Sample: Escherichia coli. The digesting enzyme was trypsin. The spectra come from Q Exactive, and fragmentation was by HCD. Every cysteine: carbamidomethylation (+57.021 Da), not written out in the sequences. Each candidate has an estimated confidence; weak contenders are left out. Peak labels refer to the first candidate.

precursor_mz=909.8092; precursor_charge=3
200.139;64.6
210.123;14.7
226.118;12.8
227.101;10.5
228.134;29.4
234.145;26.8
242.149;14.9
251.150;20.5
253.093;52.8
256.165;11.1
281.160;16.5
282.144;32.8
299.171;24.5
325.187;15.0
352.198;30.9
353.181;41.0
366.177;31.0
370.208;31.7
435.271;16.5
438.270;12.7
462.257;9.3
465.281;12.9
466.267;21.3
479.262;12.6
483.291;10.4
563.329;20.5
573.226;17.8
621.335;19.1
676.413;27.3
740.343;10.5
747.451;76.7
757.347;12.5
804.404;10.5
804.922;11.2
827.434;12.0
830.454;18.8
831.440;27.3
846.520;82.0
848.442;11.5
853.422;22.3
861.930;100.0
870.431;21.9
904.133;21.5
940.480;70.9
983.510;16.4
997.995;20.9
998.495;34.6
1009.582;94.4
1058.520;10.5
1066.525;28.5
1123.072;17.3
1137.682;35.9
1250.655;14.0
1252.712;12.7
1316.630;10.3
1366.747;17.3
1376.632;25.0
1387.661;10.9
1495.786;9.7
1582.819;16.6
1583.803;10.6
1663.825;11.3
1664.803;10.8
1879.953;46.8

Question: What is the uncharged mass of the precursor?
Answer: Take the m/z, subtract 1.00728, multiply what remains by 3, and you get 2726.406 Da.

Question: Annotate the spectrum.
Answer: y3 at 435.271, y4 at 563.329, y5 at 676.413, y6 at 747.451, y7 at 846.520, y8 at 1009.582, y9 at 1137.682, y10 at 1252.712, y11 at 1366.747, y12 at 1495.786, y13 at 1582.819, y14 2+ at 827.434, y16 at 1879.953, y16 2+ at 940.480, y17 2+ at 997.995, y18 2+ at 1066.525, y19 2+ at 1123.072, y22 2+ at 1250.655, b2 at 228.134, b3 at 299.171, b4 at 370.208, b5 at 483.291, b2-H2O at 210.123, b3-H2O at 281.160, b3-NH3 at 282.144, b4-H2O at 352.198, b4-NH3 at 353.181, b5-H2O at 465.281, b5-NH3 at 466.267, b8-H2O at 830.454, b8-NH3 at 831.440, a2 at 200.139, precursor-NH3 3+ at 904.133, PE internal at 227.101, LQ internal at 242.149, LH internal at 251.150, HD internal at 253.093, AAI internal at 256.165, LHD internal at 366.177, ILHD internal at 479.262, y17 2+ 13C at 998.495

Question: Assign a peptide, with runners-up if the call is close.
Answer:
1. QVAAILHDPEASENDKYVALQFLR (firm, 99%)

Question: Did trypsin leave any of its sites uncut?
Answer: Cleavage did not occur after K16; the total is 1.

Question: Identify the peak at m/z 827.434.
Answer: You are looking at y14 2+ at m/z 827.434, which corresponds to the last 14 residues (ASENDKYVALQFLR), charge 2+.